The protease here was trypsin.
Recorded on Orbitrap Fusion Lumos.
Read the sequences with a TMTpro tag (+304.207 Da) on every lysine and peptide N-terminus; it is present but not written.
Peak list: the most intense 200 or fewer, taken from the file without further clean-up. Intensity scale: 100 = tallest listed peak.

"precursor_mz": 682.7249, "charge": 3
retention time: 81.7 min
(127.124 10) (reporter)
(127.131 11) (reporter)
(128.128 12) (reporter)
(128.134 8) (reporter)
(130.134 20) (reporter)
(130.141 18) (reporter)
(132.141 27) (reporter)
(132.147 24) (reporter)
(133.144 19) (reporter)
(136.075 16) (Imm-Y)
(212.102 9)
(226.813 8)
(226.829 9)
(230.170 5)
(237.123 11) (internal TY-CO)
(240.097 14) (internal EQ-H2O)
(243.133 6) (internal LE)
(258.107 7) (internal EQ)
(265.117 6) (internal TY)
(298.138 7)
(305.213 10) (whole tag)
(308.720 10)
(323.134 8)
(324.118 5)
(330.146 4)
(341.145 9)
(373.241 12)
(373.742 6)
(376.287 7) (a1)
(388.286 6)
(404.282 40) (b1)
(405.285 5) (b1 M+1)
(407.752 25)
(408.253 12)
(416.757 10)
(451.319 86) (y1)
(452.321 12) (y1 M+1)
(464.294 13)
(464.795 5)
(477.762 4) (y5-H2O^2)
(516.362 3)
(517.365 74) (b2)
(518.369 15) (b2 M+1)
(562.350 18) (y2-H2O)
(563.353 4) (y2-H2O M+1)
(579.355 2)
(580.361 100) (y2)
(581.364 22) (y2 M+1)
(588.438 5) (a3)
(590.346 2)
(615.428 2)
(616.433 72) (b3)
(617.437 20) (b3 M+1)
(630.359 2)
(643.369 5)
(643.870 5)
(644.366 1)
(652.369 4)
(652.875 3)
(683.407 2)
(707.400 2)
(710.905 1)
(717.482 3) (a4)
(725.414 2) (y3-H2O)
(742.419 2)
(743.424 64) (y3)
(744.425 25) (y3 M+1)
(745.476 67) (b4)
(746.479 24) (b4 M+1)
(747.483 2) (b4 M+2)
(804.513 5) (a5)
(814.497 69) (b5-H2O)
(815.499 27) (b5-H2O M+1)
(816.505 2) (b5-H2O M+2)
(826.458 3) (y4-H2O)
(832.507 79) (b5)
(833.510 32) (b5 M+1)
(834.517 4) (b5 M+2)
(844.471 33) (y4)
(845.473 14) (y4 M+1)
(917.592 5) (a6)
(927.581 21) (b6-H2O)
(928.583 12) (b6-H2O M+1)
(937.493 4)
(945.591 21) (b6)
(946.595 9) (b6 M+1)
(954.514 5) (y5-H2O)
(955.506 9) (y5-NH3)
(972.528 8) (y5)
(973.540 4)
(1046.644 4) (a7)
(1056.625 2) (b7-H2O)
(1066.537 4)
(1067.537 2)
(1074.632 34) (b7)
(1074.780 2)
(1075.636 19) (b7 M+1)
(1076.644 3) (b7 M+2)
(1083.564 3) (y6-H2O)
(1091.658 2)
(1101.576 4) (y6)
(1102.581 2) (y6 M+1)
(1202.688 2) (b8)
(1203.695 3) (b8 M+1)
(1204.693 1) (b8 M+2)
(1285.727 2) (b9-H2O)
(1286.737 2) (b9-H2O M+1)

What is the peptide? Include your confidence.
VLVESLEQTYEK 0.99

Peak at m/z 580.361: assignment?
Identity of m/z 580.361: y2 - the last 2 residues (EK), charge 1+.

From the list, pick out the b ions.
b1, b2, b3, b4, b5, b6, b7 and b8.

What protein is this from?
Hit family hydrolase (hit, Q6MP02), residues 144 to 155.